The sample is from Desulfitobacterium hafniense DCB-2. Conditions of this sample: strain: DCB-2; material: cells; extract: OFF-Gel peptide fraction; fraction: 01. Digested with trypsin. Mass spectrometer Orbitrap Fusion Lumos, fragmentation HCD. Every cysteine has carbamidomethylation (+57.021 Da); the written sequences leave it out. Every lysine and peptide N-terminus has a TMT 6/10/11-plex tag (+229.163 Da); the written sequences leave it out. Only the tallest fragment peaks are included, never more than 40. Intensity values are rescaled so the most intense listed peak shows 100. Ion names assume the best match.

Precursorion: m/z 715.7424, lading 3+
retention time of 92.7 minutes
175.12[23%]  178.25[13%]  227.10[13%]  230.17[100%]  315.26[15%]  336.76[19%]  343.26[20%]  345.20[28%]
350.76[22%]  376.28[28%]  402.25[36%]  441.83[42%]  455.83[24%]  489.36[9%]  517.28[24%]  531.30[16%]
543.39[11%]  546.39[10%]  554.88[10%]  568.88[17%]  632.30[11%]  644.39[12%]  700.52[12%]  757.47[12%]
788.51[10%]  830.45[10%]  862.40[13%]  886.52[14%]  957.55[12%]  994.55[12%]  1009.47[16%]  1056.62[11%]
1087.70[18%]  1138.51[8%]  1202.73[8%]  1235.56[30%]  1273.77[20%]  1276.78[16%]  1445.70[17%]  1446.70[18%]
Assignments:
m/z 175.12: y1 +R
m/z 402.25: y3 +LN
m/z 517.28: y4 +D
m/z 632.30: y5 +D
m/z 862.40: y7 +TE
m/z 1009.47: y8 +F
m/z 1138.51: y9 +E
m/z 1235.56: y10 +P
m/z 1445.70: y12 +PL
m/z 343.26: b1 +L
m/z 700.52: b2 +K
m/z 350.76: b2 2+
m/z 455.83: b4 2+ +PL
m/z 568.88: b6 2+ +PE
m/z 315.26: a1
m/z 230.17: cleaved tag
m/z 1446.70: y12 isotope
Proposed sequence: LKPLPEFTEDDLNR
ID confidence: 99%
Mods: only the fixed ones
Molecular formula: C91[13C]8H159N21[15N]2O29
Monoisotopic mass: 2144.1883 Da
Backbone bonds with an ion: 10 of 13
From protein: Trigger factor domain protein (Dhaf_0732, B8FW10)
Location: 14-27
Species: Desulfitobacterium hafniense
Residues whose order the peaks leave open: P3-L4, T8-E9, L12-N13